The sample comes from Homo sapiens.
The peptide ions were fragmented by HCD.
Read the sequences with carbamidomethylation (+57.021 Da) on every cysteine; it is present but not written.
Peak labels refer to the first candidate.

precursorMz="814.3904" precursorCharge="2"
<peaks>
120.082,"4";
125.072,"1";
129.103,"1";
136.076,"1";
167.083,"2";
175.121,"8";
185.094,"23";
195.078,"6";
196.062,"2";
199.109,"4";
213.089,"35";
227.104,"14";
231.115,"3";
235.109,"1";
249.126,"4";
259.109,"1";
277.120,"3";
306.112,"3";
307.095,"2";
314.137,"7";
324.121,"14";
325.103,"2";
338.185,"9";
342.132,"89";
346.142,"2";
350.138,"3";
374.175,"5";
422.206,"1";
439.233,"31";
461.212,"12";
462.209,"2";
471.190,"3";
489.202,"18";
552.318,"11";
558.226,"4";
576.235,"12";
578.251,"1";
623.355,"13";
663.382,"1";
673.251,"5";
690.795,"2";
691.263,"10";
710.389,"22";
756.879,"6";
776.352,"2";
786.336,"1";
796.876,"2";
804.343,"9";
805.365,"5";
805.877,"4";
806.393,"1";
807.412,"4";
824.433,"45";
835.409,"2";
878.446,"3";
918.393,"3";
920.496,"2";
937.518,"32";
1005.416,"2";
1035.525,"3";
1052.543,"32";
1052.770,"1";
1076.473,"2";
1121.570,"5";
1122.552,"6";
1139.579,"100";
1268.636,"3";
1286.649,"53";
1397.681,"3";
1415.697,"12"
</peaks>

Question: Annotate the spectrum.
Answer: 1139.58 y10 | 342.13 b3 | 1286.65 y11 | 824.43 y7 | 213.09 b2 | 937.52 y8 | 1052.54 y9 | 439.23 y3 | 185.09 a2 | 710.39 y6 | 489.20 b4 | 227.10 internal-PE | 324.12 b3-H2O | 623.36 y5 | 1415.70 y12 | 576.24 b5 | 552.32 y4 | 691.26 b6 | 338.19 y2 | 804.34 b7 | 175.12 y1 | 314.14 a3 | 756.88 y13²⁺ | 195.08 b2-H2O | 1122.55 y10-NH3 | 374.18 internal-PEF | 1121.57 y10-H2O | 673.25 b6-H2O | 805.88 precursor-NH3²⁺ | 249.13 internal-EF-CO | 558.23 b5-H2O | 120.08 immonium F | 199.11 internal-PE-CO | 807.41 y7-NH3 | 277.12 internal-EF | 1268.64 y11-H2O | 1035.53 y9-NH3 | 471.19 b4-H2O | 350.14 internal-FSD | 918.39 b8 | 1397.68 y12-H2O | 1005.42 b9 | 776.35 a7 | 920.50 y8-NH3 | 235.11 internal-FS | 259.11 internal-EF-H2O | 136.08 immonium Y | 786.34 b7-H2O | 422.21 y3-NH3

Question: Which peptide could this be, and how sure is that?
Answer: DPEFSDLNSAITYR
Confidence in the match: 99%